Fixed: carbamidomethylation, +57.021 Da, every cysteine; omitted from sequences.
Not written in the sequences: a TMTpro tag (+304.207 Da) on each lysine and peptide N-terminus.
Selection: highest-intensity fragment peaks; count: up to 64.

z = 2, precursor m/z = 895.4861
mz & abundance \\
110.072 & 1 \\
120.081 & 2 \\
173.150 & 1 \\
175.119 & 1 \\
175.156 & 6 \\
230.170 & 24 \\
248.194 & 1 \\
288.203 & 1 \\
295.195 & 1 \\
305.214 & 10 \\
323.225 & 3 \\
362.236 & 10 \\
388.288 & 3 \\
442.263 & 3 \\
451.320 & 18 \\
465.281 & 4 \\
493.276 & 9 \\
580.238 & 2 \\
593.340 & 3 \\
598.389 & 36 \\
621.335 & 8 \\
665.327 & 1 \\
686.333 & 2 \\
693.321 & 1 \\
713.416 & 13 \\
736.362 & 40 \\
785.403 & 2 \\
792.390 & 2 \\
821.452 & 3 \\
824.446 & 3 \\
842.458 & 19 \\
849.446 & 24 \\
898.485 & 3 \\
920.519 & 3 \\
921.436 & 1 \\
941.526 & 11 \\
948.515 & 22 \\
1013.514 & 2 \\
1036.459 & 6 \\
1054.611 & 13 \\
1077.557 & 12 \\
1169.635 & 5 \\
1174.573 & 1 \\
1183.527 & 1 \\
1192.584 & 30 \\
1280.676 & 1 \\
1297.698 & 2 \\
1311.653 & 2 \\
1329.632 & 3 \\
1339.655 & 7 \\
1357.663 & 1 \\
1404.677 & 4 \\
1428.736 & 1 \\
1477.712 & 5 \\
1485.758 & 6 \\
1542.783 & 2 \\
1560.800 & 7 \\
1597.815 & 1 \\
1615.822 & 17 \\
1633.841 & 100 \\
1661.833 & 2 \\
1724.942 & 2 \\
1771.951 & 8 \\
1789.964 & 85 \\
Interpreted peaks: 120.081: imm F | 305.214: whole tag | 362.236: b(1) | 451.320: y(1) | 465.281: a(2) | 493.276: b(2) | 593.340: a(3) | 598.389: y(2) | 621.335: b(3) | 713.416: y(3) | 736.362: b(4) | 821.452: a(5) | 824.446: y(4)-H2O | 842.458: y(4) | 849.446: b(5) | 920.519: a(6) | 941.526: y(5) | 948.515: b(6) | 1054.611: y(6) | 1077.557: b(7) | 1169.635: y(7) | 1174.573: b(8)-H2O | 1192.584: b(8) | 1280.676: y(8)-NH3 | 1297.698: y(8) | 1311.653: a(9) | 1339.655: b(9) | 1428.736: y(9) | 1789.964: p
Sequences that fit:
1) GMQDLVEDFK: 99%
Chemical formula: C67[13C]14H130N14[15N]4O24S; Theoretical neutral mass: 1788.9577 Da; Precursor mass error: -0.0 ppm; Explained intensity: 64%; Backbone bonds with an ion: 9 of 9; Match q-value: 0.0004; From protein: Keratin, type II cytoskeletal 6A (KRT6A, P02538); Residues: 241-250; Taxon: Homo sapiens

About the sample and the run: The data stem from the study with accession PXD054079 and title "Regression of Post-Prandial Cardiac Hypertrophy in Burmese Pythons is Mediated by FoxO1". Species sampled: Python bivittatus. The sample: material: heart ventricle tissue; mixed: pooled feeding timepoints (TMT multiplex). Protein digestion was performed with trypsin. Acquired on Q Exactive HF-X. Peaks come from MaxQuant's processed lists, in which most multiply charged fragments are given as 1+.